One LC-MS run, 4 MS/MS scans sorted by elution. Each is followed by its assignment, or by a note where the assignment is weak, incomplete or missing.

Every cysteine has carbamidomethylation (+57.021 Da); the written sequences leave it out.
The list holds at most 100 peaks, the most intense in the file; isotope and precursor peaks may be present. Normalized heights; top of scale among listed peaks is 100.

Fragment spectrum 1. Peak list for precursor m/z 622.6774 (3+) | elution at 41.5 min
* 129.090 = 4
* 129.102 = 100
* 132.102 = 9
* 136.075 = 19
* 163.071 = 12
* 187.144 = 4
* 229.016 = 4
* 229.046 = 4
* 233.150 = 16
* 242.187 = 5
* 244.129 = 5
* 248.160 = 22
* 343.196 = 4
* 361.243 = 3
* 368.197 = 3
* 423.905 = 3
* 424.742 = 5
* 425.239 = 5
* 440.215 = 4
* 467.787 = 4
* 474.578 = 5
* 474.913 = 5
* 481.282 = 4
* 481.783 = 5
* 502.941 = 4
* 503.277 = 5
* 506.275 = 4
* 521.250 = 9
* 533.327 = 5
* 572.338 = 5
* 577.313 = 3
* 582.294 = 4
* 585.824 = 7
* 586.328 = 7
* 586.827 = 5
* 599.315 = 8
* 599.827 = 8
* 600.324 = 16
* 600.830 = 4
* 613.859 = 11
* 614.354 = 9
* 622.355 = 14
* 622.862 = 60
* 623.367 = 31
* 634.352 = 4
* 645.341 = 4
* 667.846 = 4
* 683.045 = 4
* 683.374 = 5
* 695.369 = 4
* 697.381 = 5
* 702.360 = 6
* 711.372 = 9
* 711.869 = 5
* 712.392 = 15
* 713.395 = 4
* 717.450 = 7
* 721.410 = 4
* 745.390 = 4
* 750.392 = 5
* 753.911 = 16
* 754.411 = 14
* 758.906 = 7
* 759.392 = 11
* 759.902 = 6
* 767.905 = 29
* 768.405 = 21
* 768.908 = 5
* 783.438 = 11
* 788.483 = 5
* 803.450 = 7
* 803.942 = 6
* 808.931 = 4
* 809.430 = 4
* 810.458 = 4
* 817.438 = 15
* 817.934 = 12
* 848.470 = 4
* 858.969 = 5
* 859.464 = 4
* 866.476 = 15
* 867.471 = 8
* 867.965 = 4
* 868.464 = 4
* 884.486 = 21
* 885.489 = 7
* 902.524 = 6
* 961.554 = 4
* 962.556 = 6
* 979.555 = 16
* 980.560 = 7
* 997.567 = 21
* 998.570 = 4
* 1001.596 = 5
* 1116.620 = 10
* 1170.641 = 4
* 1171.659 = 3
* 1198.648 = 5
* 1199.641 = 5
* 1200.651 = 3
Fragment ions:
y1+ 132.102
y2+ 233.150
y7+ 803.450
b11++ 667.846
b12++ 711.372
b13++ 767.905
b14++ 817.438
b12-H2O++ 702.360
b13-H2O++ 758.906
b13-NH3++ 759.392
b14-NH3++ 808.931
b15-H2O++ 858.969
b12++ isotope 711.869
b13++ isotope 768.405
b13++ 2nd isotope 768.908
b14-NH3++ isotope 809.430
b14++ isotope 817.934
b15-H2O++ isotope 859.464
Best hit: KQVQQNSLHRDSLVTL - probable, 90%
PTMs: none; Precursor error: -0.8 ppm; Bond coverage: 6 of 15; From protein: Intersectin-1 (ITSN1, Q15811)

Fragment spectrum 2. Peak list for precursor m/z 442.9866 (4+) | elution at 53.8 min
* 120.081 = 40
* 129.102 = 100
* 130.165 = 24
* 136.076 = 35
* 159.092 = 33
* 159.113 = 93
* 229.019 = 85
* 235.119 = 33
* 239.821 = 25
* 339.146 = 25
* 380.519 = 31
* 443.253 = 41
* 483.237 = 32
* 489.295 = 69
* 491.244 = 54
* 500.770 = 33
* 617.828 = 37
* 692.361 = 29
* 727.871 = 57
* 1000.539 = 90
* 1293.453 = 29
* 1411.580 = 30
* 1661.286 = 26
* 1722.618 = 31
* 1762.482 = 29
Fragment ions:
y3+ 489.295
y7+ 1000.539
y7++ 500.770
y9++ 617.828
y11++ 727.871
b9++ 491.244
y1-H2O+ 129.102
Imm-Y 136.076
Imm-W 159.092
Best hit: KSVGYPHPDWIWRK - probable, 90%
PTMs: none; Precursor error: -2.0 ppm; Bond coverage: 5 of 13; From protein: Neuroplastin (NPTN, Q9Y639)

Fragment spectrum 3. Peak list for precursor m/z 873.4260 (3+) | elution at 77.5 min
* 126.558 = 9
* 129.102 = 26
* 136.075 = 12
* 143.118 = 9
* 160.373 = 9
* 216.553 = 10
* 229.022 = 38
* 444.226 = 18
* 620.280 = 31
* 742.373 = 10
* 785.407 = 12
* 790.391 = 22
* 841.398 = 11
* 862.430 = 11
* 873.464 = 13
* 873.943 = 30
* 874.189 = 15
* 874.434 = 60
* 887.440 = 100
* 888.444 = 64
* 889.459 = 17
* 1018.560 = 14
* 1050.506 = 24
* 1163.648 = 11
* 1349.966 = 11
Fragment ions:
y5+ 620.280
y7+ 790.391
y8+ 887.440
y8++ 444.226
y9+ 1050.506
b9+ 1018.560
Imm-Y 136.075
y8+ isotope 888.444
Best hit: KDLYANTVLSGGTTM[+15.9949]YPGIADRMQ - possible, 60% or something else - possible, 40%

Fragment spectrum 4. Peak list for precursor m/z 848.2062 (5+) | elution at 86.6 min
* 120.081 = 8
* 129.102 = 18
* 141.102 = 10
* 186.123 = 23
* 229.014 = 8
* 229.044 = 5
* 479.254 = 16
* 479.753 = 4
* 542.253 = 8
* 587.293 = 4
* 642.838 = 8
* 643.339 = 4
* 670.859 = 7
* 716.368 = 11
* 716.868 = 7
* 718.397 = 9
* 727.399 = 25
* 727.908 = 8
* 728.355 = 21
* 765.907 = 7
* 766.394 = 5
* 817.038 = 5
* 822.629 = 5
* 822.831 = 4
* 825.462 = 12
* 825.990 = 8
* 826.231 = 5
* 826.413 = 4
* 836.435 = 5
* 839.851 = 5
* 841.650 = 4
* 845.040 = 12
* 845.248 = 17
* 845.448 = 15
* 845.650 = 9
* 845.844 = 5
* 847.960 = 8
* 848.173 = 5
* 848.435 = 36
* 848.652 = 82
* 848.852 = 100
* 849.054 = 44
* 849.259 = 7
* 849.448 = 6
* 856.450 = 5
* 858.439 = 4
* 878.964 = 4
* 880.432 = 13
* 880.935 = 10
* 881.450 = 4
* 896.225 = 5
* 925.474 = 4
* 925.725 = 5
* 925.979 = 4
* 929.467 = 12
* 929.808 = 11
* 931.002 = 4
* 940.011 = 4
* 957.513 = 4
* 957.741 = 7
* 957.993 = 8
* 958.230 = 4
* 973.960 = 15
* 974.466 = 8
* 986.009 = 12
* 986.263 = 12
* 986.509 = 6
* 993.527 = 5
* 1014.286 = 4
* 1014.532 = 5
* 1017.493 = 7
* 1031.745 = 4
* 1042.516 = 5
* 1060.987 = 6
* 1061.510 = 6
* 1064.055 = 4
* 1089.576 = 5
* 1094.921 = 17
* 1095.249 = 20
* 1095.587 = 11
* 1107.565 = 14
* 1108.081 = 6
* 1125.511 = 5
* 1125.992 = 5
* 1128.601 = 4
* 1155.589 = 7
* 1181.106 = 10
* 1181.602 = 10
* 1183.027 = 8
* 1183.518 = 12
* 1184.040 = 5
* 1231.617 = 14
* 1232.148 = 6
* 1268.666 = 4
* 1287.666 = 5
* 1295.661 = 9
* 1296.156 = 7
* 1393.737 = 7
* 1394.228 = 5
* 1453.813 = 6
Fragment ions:
y16++ 973.960
y17++ 1017.493
y18++ 1060.987
y19++ 1125.511
y20++ 1183.027
b12++ 642.838
b13++ 716.368
b14++ 765.907
b16++ 880.432
b16+++ 587.293
Imm-F 120.081
b12++ isotope 643.339
b13++ isotope 716.868
b16++ isotope 880.935
y16++ isotope 974.466
y20++ isotope 1183.518
Best hit: KTKANNRAAEEAFVNDIDESSPGTEWERVARLCDFNP - probable, 90%
PTMs: only the fixed ones; Precursor error: +0.4 ppm; Bond coverage: 9 of 36

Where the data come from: The specimen is from Homo sapiens. Sarkosyl-insoluble pellets from frontal cortex of Alzheimer's disease brains were analysed by quantitative proteomics to measure amyloid-beta and tau peptides and their modifications. All runs are from AD brains; there is no control group. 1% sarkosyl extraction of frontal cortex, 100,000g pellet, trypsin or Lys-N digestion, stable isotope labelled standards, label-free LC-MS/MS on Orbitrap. Proteins were proteolysed with Lys-N. Mass spectrometer: Orbitrap Eclipse. Fragmentation method: HCD.